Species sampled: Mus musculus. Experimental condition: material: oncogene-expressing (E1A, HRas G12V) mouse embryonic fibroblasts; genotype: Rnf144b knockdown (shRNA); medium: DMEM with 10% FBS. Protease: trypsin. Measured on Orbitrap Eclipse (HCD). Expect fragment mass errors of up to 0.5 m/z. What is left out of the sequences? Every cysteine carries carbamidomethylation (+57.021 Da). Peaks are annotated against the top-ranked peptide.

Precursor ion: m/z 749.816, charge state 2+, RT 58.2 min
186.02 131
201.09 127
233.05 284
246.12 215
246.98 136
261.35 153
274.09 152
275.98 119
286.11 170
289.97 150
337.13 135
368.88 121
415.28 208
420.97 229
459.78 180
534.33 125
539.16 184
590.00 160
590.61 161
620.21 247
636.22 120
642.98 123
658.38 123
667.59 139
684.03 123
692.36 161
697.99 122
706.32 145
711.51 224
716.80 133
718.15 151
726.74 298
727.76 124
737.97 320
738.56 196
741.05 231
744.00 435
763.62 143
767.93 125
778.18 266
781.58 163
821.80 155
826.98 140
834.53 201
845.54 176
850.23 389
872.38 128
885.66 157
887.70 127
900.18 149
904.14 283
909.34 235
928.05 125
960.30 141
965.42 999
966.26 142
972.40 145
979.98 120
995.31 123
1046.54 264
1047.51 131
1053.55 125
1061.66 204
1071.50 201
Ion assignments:
y2 +EK 275.98
y7 850.23
y8 +D 965.42
b3 +MEC 420.97
b4 +L 534.33
b6 +DE 778.18
b7 +M 909.34
a2 233.05
precursor-H2O^2+ 741.05
y8 M+1 966.26
Ranking:
1) MECLDEMSNLEK (0.95)
Modified residues: only the fixed ones; Chemical formula: C59H99N15O24S3; Monoisotopic mass: 1497.6150 Da; Explained intensity: 25%; Residues whose order the peaks leave open: M1-C3, S8-L10, E11-K12